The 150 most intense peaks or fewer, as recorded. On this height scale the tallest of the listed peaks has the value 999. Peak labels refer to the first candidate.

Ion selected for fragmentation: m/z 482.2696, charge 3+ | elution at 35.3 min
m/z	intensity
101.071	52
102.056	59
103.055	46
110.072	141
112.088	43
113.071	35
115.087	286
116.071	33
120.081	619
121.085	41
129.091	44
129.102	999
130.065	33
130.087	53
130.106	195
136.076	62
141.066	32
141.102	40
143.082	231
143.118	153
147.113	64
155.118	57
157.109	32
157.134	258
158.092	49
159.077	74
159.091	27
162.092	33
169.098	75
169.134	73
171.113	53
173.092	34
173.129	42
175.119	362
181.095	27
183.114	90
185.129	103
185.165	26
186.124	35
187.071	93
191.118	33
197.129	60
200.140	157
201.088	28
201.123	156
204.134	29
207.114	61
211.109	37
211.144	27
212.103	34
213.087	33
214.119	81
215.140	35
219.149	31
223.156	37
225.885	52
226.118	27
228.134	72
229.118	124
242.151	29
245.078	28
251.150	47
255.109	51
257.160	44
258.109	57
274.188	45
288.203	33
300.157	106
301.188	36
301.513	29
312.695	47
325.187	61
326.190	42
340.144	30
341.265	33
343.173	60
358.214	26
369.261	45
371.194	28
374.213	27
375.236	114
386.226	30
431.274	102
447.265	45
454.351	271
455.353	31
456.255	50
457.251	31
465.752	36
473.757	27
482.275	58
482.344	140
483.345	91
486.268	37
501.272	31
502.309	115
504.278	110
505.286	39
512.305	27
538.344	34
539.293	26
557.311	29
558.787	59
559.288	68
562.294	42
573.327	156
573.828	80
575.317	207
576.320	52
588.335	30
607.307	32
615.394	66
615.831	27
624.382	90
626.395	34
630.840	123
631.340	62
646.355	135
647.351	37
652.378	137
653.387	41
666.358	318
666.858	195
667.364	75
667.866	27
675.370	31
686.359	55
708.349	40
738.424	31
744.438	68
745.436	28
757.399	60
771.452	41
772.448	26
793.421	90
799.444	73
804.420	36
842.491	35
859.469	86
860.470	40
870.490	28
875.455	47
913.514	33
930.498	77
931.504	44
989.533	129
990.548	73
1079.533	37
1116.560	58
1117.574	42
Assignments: 175.12: y1, 274.19: y2, 375.24: y3, 504.28: y4, 575.32: y5, 646.36: y6, 793.42: y7, 989.53: y9, 573.33: y10²⁺, 630.84: y11²⁺, 666.36: y12²⁺, 185.13: b2, 300.16: b3, 456.26: b4, 652.38: b6, 799.44: b7, 870.49: b8, 157.11: y1-H2O, 158.09: y1-NH3, 257.16: y2-NH3, 358.21: y3-NH3, 486.27: y4-H2O, 557.31: y5-H2O, 875.46: y8-NH3, 157.13: a2, 624.38: a6, 771.45: a7, 842.49: a8, 343.17: internal-ADR, 102.06: imm(E), 112.09: imm(R-NH3), 120.08: imm(F), 121.09: imm(F) M+1, 573.83: y10²⁺ M+1, 576.32: y5 M+1, 631.34: y11²⁺ M+1, 653.39: b6 M+1, 666.86: y12²⁺ M+1, 667.36: y12²⁺ M+2, 667.87: y12²⁺ M+3
Putative IDs:
1. IADRPVFAAETVR 0.99
Mods: none
Formula: C64H105N19O19
Share of listed intensity explained: 37%
Observed mass: 1443.787 Da
Residues the ladder does not order: P5-V6

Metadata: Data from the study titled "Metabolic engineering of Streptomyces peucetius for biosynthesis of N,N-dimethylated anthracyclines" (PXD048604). Species: Streptomyces peucetius subsp. caesius. Proteins were digested with trypsin. How were the spectra acquired? On Q Exactive HF, using HCD.